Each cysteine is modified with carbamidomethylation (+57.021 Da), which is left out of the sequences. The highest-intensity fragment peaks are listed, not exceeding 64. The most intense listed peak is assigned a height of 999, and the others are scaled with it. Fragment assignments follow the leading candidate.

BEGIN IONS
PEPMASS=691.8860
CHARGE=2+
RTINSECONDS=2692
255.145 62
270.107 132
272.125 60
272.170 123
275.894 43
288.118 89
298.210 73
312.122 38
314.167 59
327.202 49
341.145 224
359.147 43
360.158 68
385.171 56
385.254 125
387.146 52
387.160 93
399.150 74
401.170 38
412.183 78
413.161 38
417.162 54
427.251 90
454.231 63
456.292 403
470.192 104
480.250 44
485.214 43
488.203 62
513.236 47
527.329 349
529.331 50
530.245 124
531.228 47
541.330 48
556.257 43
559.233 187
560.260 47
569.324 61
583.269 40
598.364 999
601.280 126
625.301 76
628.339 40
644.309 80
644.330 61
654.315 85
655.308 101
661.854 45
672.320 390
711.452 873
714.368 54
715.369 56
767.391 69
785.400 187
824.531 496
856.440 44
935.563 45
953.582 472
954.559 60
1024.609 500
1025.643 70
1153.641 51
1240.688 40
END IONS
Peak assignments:
m/z 255.145: y2-NH3
m/z 270.107: int(ASE-H2O)
m/z 272.170: y2
m/z 288.118: int(ASE)
m/z 298.210: int(LIA)
m/z 314.167: int(AEL)
m/z 327.202: int(IAAA)
m/z 341.145: b4-H2O
m/z 385.254: y3
m/z 412.183: b5-H2O
m/z 417.162: int(SEAE)
m/z 427.251: int(AELI)
m/z 456.292: y4
m/z 527.329: y5
m/z 559.233: b6
m/z 598.364: y6
m/z 654.315: b7-H2O
m/z 672.320: b7
m/z 711.452: y7
m/z 767.391: b8-H2O
m/z 785.400: b8
m/z 824.531: y8
m/z 856.440: b9
m/z 935.563: y9-H2O
m/z 953.582: y9
m/z 1024.609: y10
m/z 1153.641: y11
m/z 1240.688: y12
Rank 1: AASEAELIAAALPR
Confidence in the match: 99%
Other possibilities: none
Modified residues: none; Elemental formula: C60H103N17O20; Calculated monoisotopic mass: 1381.7565 Da; Bonds covered: 11 of 13; Neutral mass: 1381.757 Da

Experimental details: Species sampled: Caulobacter vibrioides NA1000. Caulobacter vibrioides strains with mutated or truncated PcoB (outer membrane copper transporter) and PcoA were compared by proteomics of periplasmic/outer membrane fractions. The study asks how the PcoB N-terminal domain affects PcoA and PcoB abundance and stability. The sample: strain: NA1000; medium: PYE. The proteins underwent trypsin digestion. The instrument used was timsTOF Pro.